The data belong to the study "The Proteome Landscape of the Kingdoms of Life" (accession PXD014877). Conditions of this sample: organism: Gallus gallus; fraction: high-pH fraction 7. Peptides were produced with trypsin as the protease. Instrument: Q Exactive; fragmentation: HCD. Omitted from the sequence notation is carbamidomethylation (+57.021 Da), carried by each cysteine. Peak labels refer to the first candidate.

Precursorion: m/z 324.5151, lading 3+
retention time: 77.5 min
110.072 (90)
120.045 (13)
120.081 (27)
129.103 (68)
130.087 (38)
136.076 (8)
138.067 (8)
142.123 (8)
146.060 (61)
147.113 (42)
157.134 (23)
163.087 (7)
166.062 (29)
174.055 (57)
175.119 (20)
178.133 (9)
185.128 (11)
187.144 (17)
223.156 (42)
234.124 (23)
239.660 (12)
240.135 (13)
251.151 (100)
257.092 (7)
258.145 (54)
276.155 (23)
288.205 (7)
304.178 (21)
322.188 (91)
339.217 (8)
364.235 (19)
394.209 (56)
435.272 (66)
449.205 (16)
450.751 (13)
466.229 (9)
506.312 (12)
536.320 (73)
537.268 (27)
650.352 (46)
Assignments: 147.11 y1+ +K; 276.16 y2+ +E; 466.23 y3+ +W[Trp->Kynurenin]; 537.27 y4+ +A; 650.35 y5+ +I; 394.21 y6++ +H; 450.75 y7++ +L; 185.13 b2+ +AL; 322.19 b3+ +H; 435.27 b4+ +I; 506.31 b5+ +A; 129.10 y1-H2O+; 130.09 y1-NH3+; 258.15 y2-H2O+; 449.21 y3-NH3+; 304.18 b3-H2O+; 157.13 a2+; 223.16 internal-LH-CO; 251.15 internal-LH; 364.24 internal-LHI; 110.07 Imm-H
Match: ALHIAW[Trp->Kynurenin]EK
Assignment confidence: fairly high
Competing matches: nothing close
Modified residues: oxidation to kynurenine on W6
Chemical formula: C45H70N12O12
Theoretical neutral mass: 970.5236 Da
Precursor error: -0.1 ppm
From protein: Structural maintenance of chromosomes protein 2 (SMC2, Q90988)
Location: 1029-1036
Organism: Gallus gallus
Measured neutral mass: 970.523 Da
Stretches of unproven order: none